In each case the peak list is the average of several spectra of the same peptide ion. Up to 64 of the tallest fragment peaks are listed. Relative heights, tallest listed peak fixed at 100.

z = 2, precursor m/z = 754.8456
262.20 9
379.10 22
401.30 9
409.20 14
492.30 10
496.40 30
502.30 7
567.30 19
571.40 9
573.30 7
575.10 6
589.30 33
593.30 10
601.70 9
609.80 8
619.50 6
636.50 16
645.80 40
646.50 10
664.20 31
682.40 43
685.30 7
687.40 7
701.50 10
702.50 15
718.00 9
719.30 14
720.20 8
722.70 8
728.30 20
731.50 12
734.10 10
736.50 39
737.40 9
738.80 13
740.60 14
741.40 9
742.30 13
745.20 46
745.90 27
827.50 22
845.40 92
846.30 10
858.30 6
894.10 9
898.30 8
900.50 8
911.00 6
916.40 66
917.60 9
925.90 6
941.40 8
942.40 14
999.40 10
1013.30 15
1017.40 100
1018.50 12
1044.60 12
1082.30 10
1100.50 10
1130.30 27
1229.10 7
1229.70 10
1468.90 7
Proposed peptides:
  FAC[Carbamidomethyl]ITAYDASFSR 99%
Mods: carbamidomethylation on C3
Chemical formula: C67H97N17O21S
Calculated monoisotopic mass: 1507.6766 Da
Backbone bonds with an ion: 10 of 12
Explained peaks:
262.20 y2
409.20 y3
567.30 y5
682.40 y6
845.40 y7
916.40 y8
1017.40 y9
645.80 y11(2+)
379.10 b3
492.30 b4
593.30 b5
664.20 b6
942.40 b8
1013.30 b9
1100.50 b10
898.30 y8-H2O
999.40 y9-H2O
575.10 b5-H2O
745.90 p-H2O(2+)
846.30 y7+i
917.60 y8+i
1018.50 y9+i

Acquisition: Species of origin: Schizosaccharomyces pombe. Fragmentation = CID. Expect fragment mass errors of up to 0.5 m/z.